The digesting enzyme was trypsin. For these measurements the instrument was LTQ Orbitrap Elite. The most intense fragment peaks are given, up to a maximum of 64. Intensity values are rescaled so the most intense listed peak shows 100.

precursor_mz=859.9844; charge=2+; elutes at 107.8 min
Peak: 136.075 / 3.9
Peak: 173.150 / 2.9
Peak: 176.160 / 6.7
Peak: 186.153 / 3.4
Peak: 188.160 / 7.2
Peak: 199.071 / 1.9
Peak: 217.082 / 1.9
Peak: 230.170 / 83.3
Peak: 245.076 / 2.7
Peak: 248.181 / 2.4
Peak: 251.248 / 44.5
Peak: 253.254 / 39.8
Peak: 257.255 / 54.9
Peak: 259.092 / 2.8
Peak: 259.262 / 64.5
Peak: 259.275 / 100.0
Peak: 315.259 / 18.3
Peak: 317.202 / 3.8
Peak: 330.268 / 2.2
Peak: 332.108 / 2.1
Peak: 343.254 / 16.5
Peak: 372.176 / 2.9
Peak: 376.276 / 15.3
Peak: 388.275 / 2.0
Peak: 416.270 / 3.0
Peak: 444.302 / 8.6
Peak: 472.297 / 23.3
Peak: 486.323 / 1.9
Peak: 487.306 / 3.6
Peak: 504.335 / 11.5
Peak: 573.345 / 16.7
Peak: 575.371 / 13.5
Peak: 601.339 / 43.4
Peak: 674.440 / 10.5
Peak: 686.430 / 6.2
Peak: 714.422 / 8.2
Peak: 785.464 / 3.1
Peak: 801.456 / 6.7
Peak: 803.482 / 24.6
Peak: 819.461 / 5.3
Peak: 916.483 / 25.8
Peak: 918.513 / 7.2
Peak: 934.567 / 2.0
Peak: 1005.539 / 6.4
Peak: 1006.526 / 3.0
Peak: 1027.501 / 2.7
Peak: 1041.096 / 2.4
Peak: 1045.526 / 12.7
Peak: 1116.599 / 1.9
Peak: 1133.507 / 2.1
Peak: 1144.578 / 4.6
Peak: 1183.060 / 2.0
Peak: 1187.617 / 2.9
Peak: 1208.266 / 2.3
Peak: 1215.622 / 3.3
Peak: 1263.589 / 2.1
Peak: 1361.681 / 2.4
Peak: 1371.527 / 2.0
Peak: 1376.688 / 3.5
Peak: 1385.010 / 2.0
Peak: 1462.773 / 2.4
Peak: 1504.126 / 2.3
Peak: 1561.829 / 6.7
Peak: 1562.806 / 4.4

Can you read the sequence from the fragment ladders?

A neutral mass of 1717.954 Da follows from the precursor at m/z 859.9844 with charge 2+.

y fragments, read from the C-terminus, starting with one water and one proton (19.018):
y1 376.276: +357.258 = K(+229.16)
y2 504.335: +128.059 = Q
y3 575.371: +71.036 = A
y4 674.440: +99.069 = V
y5 803.482: +129.042 = E
y6 918.513: +115.031 = a gap consistent with D
y7 1005.539: +87.026 = S
Final y -> MH+: 713.42 = residues not identified by this step

Beginning at a proton (1.007), read the b ions from the N-terminus:
b1 343.254: +342.247 = L/I with the terminal +229.16
b2 472.297: +129.043 = E
b3 601.339: +129.042 = E
b4 714.422: +113.083 = L/I
b5 801.456: +87.034 = S
b6 916.483: +115.027 = a gap consistent with D
b7 1045.526: +129.043 = E
b9 1215.622: +170.096 = a gap, perhaps A + V, or G + L/I
Subtract the last b ion from the whole peptide (MH+, less water): 485.33 = a gap, perhaps K(+229.16) + Q

What the steps support is [+229.1629]-LEELS[gap 115.027]EVAQK[+229.1629]; they leave the rest open. Any L could be I.

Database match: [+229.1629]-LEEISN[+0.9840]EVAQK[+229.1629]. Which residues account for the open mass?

N[+0.9840] weighs 115.027, for the gap of 115.027.
The whole peptide comes to 1717.950 Da, against 1717.954 measured.

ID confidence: very high, 99%
Ion assignments: 230.170 cleaved tag, 601.339 b3, 916.483 b6, 803.482 y5, 472.297 b2, 315.259 a1, 573.345 a3, 343.254 b1, 376.276 y1, 575.371 y3, 1045.526 b7, 504.335 y2, 674.440 y4, 444.302 a2, 714.422 b4, 918.513 y6, 801.456 b5, 1005.539 y7, 686.430 a4, 487.306 y2-NH3, 1215.622 b9, 785.464 y5-H2O, 372.176 EEI internal, 332.108 SN[+0.9840]E internal, 486.323 y2-H2O